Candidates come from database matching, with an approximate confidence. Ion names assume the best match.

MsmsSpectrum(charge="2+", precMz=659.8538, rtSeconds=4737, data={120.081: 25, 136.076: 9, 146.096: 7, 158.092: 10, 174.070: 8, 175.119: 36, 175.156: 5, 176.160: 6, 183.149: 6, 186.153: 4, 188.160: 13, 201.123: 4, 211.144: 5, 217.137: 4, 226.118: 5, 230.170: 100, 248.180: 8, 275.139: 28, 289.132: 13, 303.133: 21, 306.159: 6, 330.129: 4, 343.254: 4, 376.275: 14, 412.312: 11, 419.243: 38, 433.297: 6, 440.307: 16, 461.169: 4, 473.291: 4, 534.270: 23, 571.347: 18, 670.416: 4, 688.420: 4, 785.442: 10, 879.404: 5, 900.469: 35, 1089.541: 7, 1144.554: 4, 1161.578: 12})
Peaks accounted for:
175.12 → y1+ +R
306.16 → y2+ +M
419.24 → y3+ +I
534.27 → y4+ +D
879.40 → y7+ +MVD
440.31 → b2+ +(tmt)-PI
571.35 → b3+ +M
670.42 → b4+ +V
785.44 → b5+ +D
900.47 → b6+ +D
158.09 → y1-NH3+
289.13 → y2-NH3+
412.31 → a2+
330.13 → VDD internal
461.17 → MVDD internal
230.17 → whole tag
ID: (tmt)-PIMVDDIMR
Confidence in the match: 0.99
Modified residues: a TMT 6/10/11-plex tag on the N-terminus | Formula: C54[13C]4H100N13[15N]O16S2 | Theoretical neutral mass: 1317.6988 Da | Precursor error: -4.3 ppm | Share of listed intensity explained: 61% | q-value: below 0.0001 | Order taken from the database: P1-I2

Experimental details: Sample source (organism): Mus musculus. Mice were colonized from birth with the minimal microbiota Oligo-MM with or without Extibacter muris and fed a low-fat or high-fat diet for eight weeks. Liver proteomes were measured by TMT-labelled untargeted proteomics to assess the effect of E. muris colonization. Sample details: material: liver. Digestion: trypsin. Note that the instrument was Q Exactive HF.